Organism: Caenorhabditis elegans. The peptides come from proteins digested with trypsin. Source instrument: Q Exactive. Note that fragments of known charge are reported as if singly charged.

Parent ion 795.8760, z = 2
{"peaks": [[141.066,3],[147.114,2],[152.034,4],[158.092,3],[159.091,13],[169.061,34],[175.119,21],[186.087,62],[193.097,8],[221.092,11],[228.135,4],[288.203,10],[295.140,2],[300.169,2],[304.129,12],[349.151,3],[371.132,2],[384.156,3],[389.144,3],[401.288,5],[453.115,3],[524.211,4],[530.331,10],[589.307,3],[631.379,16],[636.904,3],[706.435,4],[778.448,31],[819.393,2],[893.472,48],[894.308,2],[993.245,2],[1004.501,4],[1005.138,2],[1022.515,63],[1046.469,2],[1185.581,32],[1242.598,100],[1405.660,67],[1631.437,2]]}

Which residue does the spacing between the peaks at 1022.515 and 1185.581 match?
Delta = 163.066; match: tyrosine (Y) (residue mass 163.063).

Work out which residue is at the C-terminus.
R = arginine.

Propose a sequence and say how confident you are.
GQYGYEDFTELIR
Match confidence: 0.99

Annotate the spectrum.
158.092 a2, 169.061 b2-NH3, 175.119 y1, 186.087 b2, 193.097 int YG-CO, 221.092 int YG, 288.203 y2, 349.151 b3, 384.156 int YGY, 389.144 b4-NH3, 401.288 y3, 530.331 y4, 631.379 y5, 778.448 y6, 893.472 y7, 1004.501 y8-H2O, 1022.515 y8, 1185.581 y9, 1242.598 y10, 1405.660 y11

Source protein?
U2 snRNP-associated SURP motif-containing protein (sap-140, Q95YF1), residues 338 to 350.

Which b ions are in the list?
b2 and b3.

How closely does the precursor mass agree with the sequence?
The error is +0.8 ppm, given a calculated m/z of 795.8754.